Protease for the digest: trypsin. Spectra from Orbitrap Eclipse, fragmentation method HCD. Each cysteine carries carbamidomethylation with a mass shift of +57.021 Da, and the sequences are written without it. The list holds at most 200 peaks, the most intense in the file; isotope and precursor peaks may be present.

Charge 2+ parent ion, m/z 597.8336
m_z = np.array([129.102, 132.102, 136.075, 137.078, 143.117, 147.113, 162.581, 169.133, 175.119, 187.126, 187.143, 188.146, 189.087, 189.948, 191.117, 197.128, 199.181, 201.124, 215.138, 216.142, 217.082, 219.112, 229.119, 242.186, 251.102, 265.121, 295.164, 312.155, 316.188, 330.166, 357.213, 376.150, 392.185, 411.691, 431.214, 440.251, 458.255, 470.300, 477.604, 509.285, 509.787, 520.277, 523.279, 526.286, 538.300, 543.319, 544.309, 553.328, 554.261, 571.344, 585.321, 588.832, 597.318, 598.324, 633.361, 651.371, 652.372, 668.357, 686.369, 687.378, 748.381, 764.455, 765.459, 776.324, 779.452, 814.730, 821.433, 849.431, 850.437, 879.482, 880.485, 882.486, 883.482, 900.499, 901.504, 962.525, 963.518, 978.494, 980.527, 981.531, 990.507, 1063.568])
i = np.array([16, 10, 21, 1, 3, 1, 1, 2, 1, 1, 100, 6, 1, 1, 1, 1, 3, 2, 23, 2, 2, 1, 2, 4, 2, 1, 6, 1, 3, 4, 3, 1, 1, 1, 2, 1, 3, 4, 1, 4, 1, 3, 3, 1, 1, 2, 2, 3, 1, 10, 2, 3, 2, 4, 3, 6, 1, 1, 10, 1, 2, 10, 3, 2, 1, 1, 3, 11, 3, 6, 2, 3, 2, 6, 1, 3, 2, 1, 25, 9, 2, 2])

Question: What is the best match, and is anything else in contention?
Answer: TLTDLKLDYL
Reliability: 99%

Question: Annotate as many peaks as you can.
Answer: {"132.102": "y1", "136.075": "imm. Y", "137.078": "imm. Y isotope", "187.143": "a2", "188.146": "a2 isotope", "189.087": "int. TD-28", "197.128": "b2-18", "201.124": "int. DL-28", "215.138": "b2", "216.142": "b2 isotope", "217.082": "int. TD", "229.119": "int. DL", "242.186": "int. LK", "295.164": "y2", "312.155": "int. LTD-18", "316.188": "b3", "330.166": "int. LTD", "357.213": "int. DLK", "392.185": "y3-18", "431.214": "b4", "440.251": "y7^2+", "470.300": "int. DLKL", "520.277": "int. KLDY", "523.279": "y4", "526.286": "b5-18", "538.300": "y9-18^2+", "588.832": "p-18^2+", "633.361": "y5-18", "651.371": "y5", "652.372": "y5 isotope", "764.455": "y6", "765.459": "y6 isotope", "879.482": "y7", "880.485": "y7 isotope", "882.486": "b8-18", "883.482": "b8-18 isotope", "900.499": "b8", "901.504": "b8 isotope", "962.525": "y8-18", "980.527": "y8", "981.531": "y8 isotope", "1063.568": "b9"}

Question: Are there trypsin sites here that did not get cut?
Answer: The sequence shows 1: after K6.

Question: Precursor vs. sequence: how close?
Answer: Theoretical m/z 597.8345; mass error -1.4 ppm.